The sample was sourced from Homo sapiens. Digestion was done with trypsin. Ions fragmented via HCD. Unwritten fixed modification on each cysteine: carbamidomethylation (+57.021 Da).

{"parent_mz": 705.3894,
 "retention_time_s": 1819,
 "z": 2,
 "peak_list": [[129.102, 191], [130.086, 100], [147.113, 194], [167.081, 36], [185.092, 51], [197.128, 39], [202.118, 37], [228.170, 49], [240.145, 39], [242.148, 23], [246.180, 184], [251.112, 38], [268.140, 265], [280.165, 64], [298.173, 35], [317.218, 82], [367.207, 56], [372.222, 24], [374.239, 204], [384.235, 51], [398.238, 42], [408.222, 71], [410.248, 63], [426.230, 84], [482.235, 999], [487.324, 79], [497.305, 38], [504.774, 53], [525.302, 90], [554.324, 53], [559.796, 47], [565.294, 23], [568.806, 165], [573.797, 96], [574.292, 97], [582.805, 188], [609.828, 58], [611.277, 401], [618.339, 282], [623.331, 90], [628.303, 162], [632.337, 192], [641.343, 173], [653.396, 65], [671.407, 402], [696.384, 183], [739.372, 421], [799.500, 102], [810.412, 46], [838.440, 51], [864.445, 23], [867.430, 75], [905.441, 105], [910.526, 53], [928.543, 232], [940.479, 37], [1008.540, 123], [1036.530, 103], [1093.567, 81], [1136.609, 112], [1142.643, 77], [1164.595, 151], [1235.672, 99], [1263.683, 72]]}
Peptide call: [Gln->pyro-Glu]-QRVDEKPSLGAVK [near certain, 99%]
Modified residues: cyclisation to pyroglutamate on the N-terminus
Theoretical neutral mass: 1408.7674 Da
Precursor error: -2.3 ppm
Protein match: Protein PRRC2B (PRRC2B, Q5JSZ5)
Organism: Homo sapiens
Precursor neutral mass: 1408.764 Da
Order taken from the database: Q1-R2, P7-S8
Peak labels:
482.235	b4
739.372	b6
671.407	y7
611.277	b5
268.140	b2
928.543	y9
374.239	y4
147.113	y1
632.337	b12^2
129.102	y1-H2O
582.805	b11^2
246.180	y2
696.384	precursor-H2O^2
1164.595	b11
1008.540	a9
1136.609	a11
905.441	b8-H2O
1036.530	b9
799.500	y8
130.086	y1-NH3
1235.672	a12
574.292	b11-NH3^2
573.797	b11-H2O^2
525.302	internal-PSLGAV
623.331	b12-H2O^2
317.218	y3
1093.567	b10
487.324	y5
1142.643	y11
1263.683	b12
653.396	y7-H2O
280.165	internal-PSL-H2O
367.207	b3
910.526	y9-H2O
185.092	internal-PS
228.170	y2-H2O
240.145	a2
251.112	b2-NH3
167.081	internal-PS-H2O
298.173	internal-PSL
242.148	internal-LGA